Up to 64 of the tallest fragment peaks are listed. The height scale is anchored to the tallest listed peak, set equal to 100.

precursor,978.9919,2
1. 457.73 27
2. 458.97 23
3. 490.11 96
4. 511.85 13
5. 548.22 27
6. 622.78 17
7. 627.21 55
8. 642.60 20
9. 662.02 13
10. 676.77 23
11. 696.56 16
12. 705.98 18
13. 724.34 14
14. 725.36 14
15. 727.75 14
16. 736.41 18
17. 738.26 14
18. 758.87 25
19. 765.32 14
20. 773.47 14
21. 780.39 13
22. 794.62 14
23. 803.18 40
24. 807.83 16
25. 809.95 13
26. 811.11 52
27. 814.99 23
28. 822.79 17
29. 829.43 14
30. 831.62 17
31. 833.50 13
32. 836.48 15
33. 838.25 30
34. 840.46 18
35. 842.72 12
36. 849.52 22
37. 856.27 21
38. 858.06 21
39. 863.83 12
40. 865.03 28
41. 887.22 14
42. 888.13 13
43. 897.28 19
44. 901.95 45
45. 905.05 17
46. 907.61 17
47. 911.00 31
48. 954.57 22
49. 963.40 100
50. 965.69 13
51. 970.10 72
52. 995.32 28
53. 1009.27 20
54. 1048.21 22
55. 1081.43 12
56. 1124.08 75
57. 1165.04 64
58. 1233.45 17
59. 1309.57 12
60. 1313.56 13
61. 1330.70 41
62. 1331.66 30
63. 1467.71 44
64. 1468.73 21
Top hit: HR[Label:13C(6)15N(4)]ADHPPAEVTSHAASGAK[Label:13C(6)15N(2)]
How sure: 99%
Molecular formula: C69[13C]12H127N23[15N]6O27 | Share of listed intensity explained: 28% | Backbone bonds with an ion: 5 of 18 | From protein: LIM domain and actin-binding protein 1 (LIMA1, Q9UHB6) | Species: Homo sapiens | Observed mass: 1955.969 Da
Identified fragments: y8 = 736.41 | y13 = 1233.45 | y14 = 1330.70 | y15 = 1467.71 | b4 = 490.11 | b5 = 627.21 | b6 = 724.34 | b18^2+ = 901.95 | parent-H2O^2+ = 970.10 | y14 13C = 1331.66 | y15 13C = 1468.73

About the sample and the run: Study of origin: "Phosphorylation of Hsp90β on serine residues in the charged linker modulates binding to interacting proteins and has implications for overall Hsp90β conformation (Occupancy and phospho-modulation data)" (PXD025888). The biological source of the sample is Homo sapiens. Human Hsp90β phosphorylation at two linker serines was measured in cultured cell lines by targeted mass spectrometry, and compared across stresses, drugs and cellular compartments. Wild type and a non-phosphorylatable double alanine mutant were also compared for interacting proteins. Run on Orbitrap Fusion. Fragment masses are of low resolution, good to about 0.5 m/z.